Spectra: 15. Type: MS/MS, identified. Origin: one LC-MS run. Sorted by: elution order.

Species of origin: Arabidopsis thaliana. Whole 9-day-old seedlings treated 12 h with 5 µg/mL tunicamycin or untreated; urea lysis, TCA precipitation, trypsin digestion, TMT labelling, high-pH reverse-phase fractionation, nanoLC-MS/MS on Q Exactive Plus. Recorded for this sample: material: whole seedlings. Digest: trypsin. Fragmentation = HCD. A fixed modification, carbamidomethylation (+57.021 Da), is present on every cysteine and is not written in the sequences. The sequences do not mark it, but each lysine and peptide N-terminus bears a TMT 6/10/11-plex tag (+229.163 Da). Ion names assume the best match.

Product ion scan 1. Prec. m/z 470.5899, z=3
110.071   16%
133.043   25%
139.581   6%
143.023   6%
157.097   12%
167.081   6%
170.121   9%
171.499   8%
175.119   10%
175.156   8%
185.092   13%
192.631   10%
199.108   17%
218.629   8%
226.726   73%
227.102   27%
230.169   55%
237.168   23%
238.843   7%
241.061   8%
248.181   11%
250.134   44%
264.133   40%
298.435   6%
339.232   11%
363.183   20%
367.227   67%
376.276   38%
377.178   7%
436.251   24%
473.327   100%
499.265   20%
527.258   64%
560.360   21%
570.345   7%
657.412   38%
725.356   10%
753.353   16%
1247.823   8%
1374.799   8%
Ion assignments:
ion	m/z
y1	376.276
y2	473.327
y2²⁺	237.168
y3	560.360
y4	657.412
b1	367.227
b2	527.258
b2²⁺	264.133
b4	753.353
b4²⁺	377.178
a1	339.232
a2	499.265
a4	725.356
int PS-CO	157.097
int PS-H2O	167.081
int PS	185.092
int PE-CO	199.108
int PE	227.102
imm. H	110.071
imm. C(cam)	133.043
whole tag	230.169
Peptide: HCPEPSPK
How sure: very strong
Runners-up: n/a
PTMs: only the fixed ones; Share of listed intensity explained: 69%; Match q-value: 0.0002

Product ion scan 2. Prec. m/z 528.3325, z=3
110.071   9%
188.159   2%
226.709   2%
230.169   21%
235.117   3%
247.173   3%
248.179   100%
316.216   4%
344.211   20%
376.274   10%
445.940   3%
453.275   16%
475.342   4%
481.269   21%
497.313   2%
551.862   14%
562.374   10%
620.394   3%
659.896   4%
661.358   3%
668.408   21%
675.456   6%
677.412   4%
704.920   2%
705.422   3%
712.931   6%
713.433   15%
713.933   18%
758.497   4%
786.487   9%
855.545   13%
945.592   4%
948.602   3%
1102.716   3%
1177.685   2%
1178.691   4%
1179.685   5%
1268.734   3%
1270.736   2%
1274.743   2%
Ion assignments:
ion	m/z
y1	376.274
y2	475.342
b4²⁺	497.313
whole tag	230.169
Peptide: YKSRDVK
How sure: strong
Runners-up: n/a
PTMs: only the fixed ones; Share of listed intensity explained: 10%; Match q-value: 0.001

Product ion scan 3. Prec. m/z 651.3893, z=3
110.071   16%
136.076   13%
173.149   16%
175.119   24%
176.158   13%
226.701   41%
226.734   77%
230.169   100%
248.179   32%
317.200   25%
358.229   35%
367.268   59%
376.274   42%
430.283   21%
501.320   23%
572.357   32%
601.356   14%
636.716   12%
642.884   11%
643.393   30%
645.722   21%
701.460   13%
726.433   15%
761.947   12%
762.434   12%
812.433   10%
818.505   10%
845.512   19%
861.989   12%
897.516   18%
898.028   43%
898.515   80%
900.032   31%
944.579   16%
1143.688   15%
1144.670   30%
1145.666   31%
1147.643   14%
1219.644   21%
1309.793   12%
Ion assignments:
ion	m/z
y1	376.274
y2²⁺	367.268
y10²⁺	726.433
y11²⁺	761.947
b1	317.200
b2	430.283
b3	501.320
b4	572.357
b5	643.393
b11	1219.644
precursor-NH3³⁺	645.722
whole tag	230.169
Peptide: SLAAATTTSADKK
How sure: very strong
Runners-up: n/a
PTMs: only the fixed ones; Share of listed intensity explained: 37%; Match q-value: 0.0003; Species: Arabidopsis thaliana

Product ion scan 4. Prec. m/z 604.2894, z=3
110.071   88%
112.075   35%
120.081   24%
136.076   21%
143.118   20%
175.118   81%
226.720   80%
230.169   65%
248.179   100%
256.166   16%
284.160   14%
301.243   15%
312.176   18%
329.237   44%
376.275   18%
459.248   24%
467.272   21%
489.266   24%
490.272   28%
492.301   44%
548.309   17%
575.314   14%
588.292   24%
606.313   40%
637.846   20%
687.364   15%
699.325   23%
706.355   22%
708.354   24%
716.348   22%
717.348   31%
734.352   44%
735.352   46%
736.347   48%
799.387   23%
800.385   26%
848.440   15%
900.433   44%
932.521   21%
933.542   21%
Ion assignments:
ion	m/z
y1	175.118
y2	312.176
y3	459.248
y4	588.292
y5	716.348
b1	329.237
b2	489.266
b4	734.352
y5-NH3	699.325
y6-CH4SO	799.387
y7-CH4SO	900.433
a1	301.243
a3	575.314
a4	706.355
imm. H	110.071
imm. F	120.081
whole tag	230.169
Peptide: VCNMLTM(+15.99)QEFHR
How sure: very strong
Runners-up: n/a
PTMs: oxidation on M7; Share of listed intensity explained: 45%; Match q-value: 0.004

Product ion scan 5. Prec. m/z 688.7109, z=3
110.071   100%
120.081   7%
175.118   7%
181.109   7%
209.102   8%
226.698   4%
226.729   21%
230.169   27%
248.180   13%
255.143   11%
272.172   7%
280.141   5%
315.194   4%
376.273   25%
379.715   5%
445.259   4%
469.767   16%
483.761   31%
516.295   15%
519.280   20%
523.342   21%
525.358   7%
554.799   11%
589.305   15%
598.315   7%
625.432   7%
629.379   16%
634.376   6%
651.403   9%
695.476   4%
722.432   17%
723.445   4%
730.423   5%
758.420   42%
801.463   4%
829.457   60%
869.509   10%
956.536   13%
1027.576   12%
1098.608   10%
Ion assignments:
ion	m/z
y1	376.273
y2	523.342
y3	651.403
y4	722.432
y5	869.509
y6	956.536
y7	1027.576
y8	1098.608
b2	445.259
b3	516.295
b4	629.379
b5	758.420
b6	829.457
b7²⁺	483.761
b8²⁺	519.280
b9²⁺	554.799
b10²⁺	598.315
y3-NH3	634.376
y6-H2O²⁺	469.767
b10-H2O²⁺	589.305
a5	730.423
a6	801.463
int AH-CO	181.109
int AH	209.102
int AHA	280.141
imm. H	110.071
imm. F	120.081
whole tag	230.169
y4 isotope	723.445
Peptide: SQALEAHAASFAQFK
How sure: very strong
Runners-up: n/a
PTMs: only the fixed ones; Share of listed intensity explained: 85%; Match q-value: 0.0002

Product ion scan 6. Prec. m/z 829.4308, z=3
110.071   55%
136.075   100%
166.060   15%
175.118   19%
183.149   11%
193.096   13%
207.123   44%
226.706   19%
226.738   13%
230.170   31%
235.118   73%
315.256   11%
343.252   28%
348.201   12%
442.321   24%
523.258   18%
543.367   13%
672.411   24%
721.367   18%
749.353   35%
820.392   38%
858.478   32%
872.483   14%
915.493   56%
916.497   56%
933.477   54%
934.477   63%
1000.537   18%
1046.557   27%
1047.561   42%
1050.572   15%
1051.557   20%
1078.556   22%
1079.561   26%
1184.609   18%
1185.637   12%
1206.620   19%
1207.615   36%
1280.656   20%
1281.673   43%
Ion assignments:
ion	m/z
y1	175.118
y4	523.258
y6	749.353
y7	820.392
y8	933.477
y9	1046.557
y11	1280.656
b1	343.252
b2	442.321
b3	543.367
b4	672.411
b6	858.478
b7	915.493
b8	1078.556
b9	1206.620
a1	315.256
a8	1050.572
int PH-CO	207.123
int PH	235.118
int PHL	348.201
imm. H	110.071
imm. Y	136.075
whole tag	230.170
b7 isotope	916.497
y8 isotope	934.477
b8 isotope	1079.561
Peptide: LVTEADGYQPHLIAPEQGYR
How sure: very strong
Runners-up: n/a
PTMs: only the fixed ones; Share of listed intensity explained: 76%; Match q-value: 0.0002

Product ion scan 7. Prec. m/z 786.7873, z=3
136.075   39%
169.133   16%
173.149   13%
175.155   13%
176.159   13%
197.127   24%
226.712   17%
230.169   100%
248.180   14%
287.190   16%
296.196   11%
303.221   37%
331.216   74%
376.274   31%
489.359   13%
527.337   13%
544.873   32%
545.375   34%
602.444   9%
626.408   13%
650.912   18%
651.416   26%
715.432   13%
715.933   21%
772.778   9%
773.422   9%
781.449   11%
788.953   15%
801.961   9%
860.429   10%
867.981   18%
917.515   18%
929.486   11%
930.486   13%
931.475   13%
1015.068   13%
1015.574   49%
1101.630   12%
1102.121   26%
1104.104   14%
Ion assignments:
ion	m/z
y1	376.274
y2	489.359
y3	602.444
y5²⁺	544.873
y7²⁺	650.912
y8²⁺	715.432
b1	331.216
b3	527.337
b4	626.408
b7	929.486
a1	303.221
int PVV	296.196
whole tag	230.169
y5²⁺ isotope	545.375
y7²⁺ isotope	651.416
y8²⁺ isotope	715.933
b7 isotope	930.486
b7 2nd isotope	931.475
Peptide: TPVVMGDEPDKEILK
How sure: very strong
Runners-up: n/a
PTMs: only the fixed ones; Share of listed intensity explained: 56%; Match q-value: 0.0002

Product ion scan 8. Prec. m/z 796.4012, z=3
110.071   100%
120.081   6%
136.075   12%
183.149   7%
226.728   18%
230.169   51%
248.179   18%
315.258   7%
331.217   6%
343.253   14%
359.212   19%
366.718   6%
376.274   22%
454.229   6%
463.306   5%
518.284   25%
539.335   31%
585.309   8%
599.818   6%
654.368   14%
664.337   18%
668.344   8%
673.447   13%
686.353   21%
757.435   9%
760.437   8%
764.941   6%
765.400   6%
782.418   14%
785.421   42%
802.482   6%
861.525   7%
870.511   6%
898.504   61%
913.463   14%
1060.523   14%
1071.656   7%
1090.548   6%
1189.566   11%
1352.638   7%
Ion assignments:
ion	m/z
y1	376.274
y2	539.335
y3	654.368
y4	782.418
y5	913.463
y6	1060.523
y7	1189.566
y8	1352.638
b1	359.212
b3	585.309
b4	686.353
b5	785.421
b6	898.504
b7²⁺	518.284
b8²⁺	599.818
b9²⁺	664.337
y4-NH3	765.400
b4-H2O	668.344
a1	331.217
a5	757.435
a6	870.511
imm. H	110.071
imm. F	120.081
imm. Y	136.075
whole tag	230.169
Peptide: EPETVLHYEFMQDYK
How sure: very strong
Runners-up: n/a
PTMs: only the fixed ones; Share of listed intensity explained: 80%; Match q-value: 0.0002

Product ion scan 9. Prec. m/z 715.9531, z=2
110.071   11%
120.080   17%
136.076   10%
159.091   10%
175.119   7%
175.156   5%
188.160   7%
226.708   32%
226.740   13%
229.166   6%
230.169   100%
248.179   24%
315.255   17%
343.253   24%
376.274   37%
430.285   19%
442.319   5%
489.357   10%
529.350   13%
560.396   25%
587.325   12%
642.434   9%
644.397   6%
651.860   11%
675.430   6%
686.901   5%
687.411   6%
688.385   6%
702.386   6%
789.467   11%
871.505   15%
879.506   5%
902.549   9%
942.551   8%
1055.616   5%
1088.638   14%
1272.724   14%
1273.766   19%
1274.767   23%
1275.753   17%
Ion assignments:
ion	m/z
y1	376.274
y2	489.357
y3	560.396
y4	675.430
y5	789.467
y6	902.549
y8	1088.638
b1	343.253
b2	430.285
b3	529.350
b4	642.434
b6	871.505
b7	942.551
b8	1055.616
a1	315.255
whole tag	230.169
Peptide: ISVLNDALK
How sure: very strong
Runners-up: n/a
PTMs: only the fixed ones; Share of listed intensity explained: 53%; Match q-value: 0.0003; Species: Arabidopsis thaliana

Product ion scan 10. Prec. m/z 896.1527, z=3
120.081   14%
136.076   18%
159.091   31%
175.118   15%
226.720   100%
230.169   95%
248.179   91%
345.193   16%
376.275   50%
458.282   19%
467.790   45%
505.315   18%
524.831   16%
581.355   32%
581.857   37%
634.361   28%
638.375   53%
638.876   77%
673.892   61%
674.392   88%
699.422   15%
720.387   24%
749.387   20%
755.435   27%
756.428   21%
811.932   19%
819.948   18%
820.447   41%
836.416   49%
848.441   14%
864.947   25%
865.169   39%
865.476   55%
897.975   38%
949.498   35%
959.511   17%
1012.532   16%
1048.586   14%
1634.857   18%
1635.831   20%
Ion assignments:
ion	m/z
y1	376.275
y2	505.315
y3	634.361
y4	749.387
y5	836.416
y6	949.498
b4²⁺	467.790
b6²⁺	581.355
b7²⁺	638.375
b8²⁺	673.892
b10²⁺	819.948
imm. F	120.081
imm. Y	136.076
whole tag	230.169
b6²⁺ isotope	581.857
b7²⁺ isotope	638.876
b8²⁺ isotope	674.392
Peptide: KFAEINNAYEVLSDEEK
How sure: very strong
Runners-up: n/a
PTMs: only the fixed ones; Share of listed intensity explained: 52%; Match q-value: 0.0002; Species: Arabidopsis thaliana

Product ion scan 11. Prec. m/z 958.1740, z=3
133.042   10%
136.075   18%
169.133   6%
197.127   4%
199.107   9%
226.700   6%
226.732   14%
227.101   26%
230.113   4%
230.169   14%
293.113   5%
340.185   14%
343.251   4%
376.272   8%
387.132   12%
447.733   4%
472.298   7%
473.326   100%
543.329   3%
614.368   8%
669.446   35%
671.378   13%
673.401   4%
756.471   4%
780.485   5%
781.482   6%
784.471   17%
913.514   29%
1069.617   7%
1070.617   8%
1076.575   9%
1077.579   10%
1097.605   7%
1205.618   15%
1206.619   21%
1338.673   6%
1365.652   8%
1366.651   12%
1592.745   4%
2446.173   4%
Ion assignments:
ion	m/z
y1	376.272
y2	473.326
y4	669.446
y8	1069.617
b1	343.251
b2	472.298
b3	543.329
b4	614.368
b6	784.471
b7	913.514
b8	1076.575
b9	1205.618
b10	1365.652
y5-NH3	780.485
a6	756.471
int PV-CO	169.133
int PV	197.127
int PE-CO	199.107
int PE	227.101
int TQ	230.113
int EY	293.113
int PEL	340.185
int ECP	387.132
imm. C(cam)	133.042
imm. Y	136.075
whole tag	230.169
y8 isotope	1070.617
b8 isotope	1077.579
b9 isotope	1206.619
b10 isotope	1366.651
Peptide: IEAAGIEYECPELVGNTQPVPK
How sure: very strong
Runners-up: n/a
PTMs: only the fixed ones; Share of listed intensity explained: 86%; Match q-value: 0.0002; Species: Arabidopsis thaliana

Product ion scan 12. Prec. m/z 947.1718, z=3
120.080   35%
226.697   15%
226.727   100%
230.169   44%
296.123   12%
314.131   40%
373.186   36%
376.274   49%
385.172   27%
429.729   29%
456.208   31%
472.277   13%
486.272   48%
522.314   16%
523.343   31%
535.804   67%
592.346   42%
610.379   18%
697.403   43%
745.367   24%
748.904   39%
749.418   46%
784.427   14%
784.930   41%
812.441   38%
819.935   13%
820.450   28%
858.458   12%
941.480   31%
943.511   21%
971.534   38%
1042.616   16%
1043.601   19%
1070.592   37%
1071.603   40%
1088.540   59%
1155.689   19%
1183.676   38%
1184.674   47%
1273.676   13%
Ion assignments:
ion	m/z
y1	376.274
y2	523.343
y3	610.379
y4	697.403
y5	812.441
y6	941.480
y7	1088.540
b4	745.367
b4²⁺	373.186
b5	858.458
b5²⁺	429.729
b6	971.534
b6²⁺	486.272
b7	1070.592
b7²⁺	535.804
b8	1183.676
b8²⁺	592.346
b11²⁺	748.904
b12²⁺	784.427
b13²⁺	819.935
a7	1042.616
a8	1155.689
int PTD-H2O	296.123
int PTD	314.131
int PTDA	385.172
int PTDAA	456.208
imm. F	120.080
whole tag	230.169
b11²⁺ isotope	749.418
b7 isotope	1071.603
b8 isotope	1184.674
Peptide: RDEDLLVLPTDAAIFEDSSFK
How sure: very strong
Runners-up: n/a
PTMs: only the fixed ones; Share of listed intensity explained: 80%; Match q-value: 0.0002

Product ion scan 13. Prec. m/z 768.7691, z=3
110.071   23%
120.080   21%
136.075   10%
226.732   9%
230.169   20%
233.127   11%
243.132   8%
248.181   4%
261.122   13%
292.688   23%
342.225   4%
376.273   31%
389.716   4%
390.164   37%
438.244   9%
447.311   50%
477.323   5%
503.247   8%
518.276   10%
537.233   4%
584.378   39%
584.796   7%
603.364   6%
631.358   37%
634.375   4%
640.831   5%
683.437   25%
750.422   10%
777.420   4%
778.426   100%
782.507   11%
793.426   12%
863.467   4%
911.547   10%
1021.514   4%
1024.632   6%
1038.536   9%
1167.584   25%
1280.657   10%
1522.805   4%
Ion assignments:
ion	m/z
y1	376.273
y2	447.311
y3²⁺	292.688
y4	683.437
y4²⁺	342.225
y5	782.507
y6	911.547
y7	1024.632
b3	518.276
b4	631.358
b5	778.426
b7	1038.536
b8	1167.584
b9	1280.657
b11	1522.805
b7-NH3	1021.514
a4	603.364
a5	750.422
int PY-CO	233.127
int EL	243.132
int PY	261.122
int PYE	390.164
int PYEL	503.247
int FPYE	537.233
imm. H	110.071
imm. F	120.080
imm. Y	136.075
whole tag	230.169
Peptide: SNSLFPYELLEVVHAK
How sure: very strong
Runners-up: n/a
PTMs: only the fixed ones; Share of listed intensity explained: 83%; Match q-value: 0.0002

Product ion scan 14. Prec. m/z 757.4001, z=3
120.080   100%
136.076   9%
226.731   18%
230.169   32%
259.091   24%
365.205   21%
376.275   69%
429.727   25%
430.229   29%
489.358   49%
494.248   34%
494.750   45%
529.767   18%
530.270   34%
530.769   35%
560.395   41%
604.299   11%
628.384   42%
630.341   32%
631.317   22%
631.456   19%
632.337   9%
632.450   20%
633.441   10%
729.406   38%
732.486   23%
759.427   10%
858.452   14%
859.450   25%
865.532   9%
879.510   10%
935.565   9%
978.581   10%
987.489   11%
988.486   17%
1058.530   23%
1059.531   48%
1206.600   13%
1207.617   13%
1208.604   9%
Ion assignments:
ion	m/z
y1	376.275
y2	489.358
y3	560.395
y5	732.486
b4	630.341
b5	729.406
b6	858.452
b7	987.489
b8	1058.530
int EE	259.091
imm. F	120.080
whole tag	230.169
Peptide: NATNVEEAFMAMTAAIK
How sure: very strong
Runners-up: n/a
PTMs: only the fixed ones; Share of listed intensity explained: 44%; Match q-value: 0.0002

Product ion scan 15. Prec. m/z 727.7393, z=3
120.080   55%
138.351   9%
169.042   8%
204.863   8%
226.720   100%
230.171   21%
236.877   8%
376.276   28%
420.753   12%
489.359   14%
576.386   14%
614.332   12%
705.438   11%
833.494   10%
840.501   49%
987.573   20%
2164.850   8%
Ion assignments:
ion	m/z
y1	376.276
y2	489.359
y3	576.386
y4	705.438
y5	833.494
b4	614.332
b6	840.501
b7	987.573
imm. F	120.080
whole tag	230.171
Peptide: ETPGLLFVMMQESLK
How sure: very strong
Runners-up: n/a
PTMs: only the fixed ones; Share of listed intensity explained: 60%; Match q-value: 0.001